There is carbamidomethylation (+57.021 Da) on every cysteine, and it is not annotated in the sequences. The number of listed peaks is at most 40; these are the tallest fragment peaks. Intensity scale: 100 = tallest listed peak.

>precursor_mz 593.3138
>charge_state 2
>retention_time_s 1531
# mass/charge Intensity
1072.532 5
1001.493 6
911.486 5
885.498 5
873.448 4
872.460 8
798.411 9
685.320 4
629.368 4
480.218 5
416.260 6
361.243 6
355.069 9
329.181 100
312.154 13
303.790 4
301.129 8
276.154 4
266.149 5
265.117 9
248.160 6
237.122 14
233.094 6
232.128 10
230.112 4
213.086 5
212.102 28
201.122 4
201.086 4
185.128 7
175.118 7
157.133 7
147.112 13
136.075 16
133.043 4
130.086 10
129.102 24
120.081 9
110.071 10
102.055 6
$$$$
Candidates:
1) LAENENVLQR (90%)
PTMs: none | Chemical formula: C49H84N16O18 | Monoisotopic mass: 1184.6149 Da | Share of listed intensity explained: 14% | Neutral mass: 1184.613 Da | Termini: one end was not made by the enzyme | Order not shown by the fragments: N4-E5, N6-V7, L8-Q9
Interpreted peaks:
102.055 imm. E
157.133 a2
175.118 y1
185.128 b2
416.260 y3
629.368 y5
872.460 y7
1001.493 y8
1072.532 y9

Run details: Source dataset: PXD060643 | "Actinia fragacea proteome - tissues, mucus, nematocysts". Organism(s): Actinia fragacea. Conditions of this sample: extract: SDT buffer protein extract, trypsin digest. The peptides come from proteins digested with trypsin. Mass spectrometer: Q Exactive HF. Fragmentation method: HCD.